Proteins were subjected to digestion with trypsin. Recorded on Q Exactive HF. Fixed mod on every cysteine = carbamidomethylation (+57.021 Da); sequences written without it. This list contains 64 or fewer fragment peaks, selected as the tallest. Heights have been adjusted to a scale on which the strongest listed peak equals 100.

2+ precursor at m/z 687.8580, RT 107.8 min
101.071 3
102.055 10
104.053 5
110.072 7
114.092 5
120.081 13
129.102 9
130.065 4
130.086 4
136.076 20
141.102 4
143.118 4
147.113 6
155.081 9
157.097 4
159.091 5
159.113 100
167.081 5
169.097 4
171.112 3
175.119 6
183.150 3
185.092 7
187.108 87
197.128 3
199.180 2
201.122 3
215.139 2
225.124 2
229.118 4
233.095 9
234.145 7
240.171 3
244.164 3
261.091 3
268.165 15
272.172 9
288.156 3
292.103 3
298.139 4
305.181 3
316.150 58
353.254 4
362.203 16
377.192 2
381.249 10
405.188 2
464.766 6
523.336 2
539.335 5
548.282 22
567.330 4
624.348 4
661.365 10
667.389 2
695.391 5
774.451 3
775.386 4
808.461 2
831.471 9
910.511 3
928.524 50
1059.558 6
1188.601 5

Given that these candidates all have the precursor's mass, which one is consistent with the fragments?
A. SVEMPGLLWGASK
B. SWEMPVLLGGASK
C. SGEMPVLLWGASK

The peptide is SVEMPGLLWGASK (A). Matching b and y ions: 14 for A, 4 for B and 7 for C.

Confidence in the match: firm, 99%
Peak annotations: 147.113: y1+ +K, 234.145: y2+ +S, 305.181: y3+ +A, 362.203: y4+ +G, 548.282: y5+ +W, 661.365: y6+ +L, 774.451: y7+ +L, 831.471: y8+ +G, 928.524: y9+ +P, 464.766: y9++, 1059.558: y10+ +M, 1188.601: y11+ +E, 187.108: b2+ +SV, 316.150: b3+ +E, 129.102: y1-H2O+, 130.086: y1-NH3+, 910.511: y9-H2O+, 169.097: b2-H2O+, 298.139: b3-H2O+, 159.113: a2+, 288.156: a3+, 143.118: internal GL-CO, 155.081: internal PG, 171.112: internal GL, 201.122: internal VE-CO, 229.118: internal VE, 233.095: internal EM-CO, 261.091: internal EM, 268.165: internal PGL, 381.249: internal PGLL, 567.330: internal PGLLW, 624.348: internal PGLLWG, 102.055: immonium E, 104.053: immonium M, 159.091: immonium W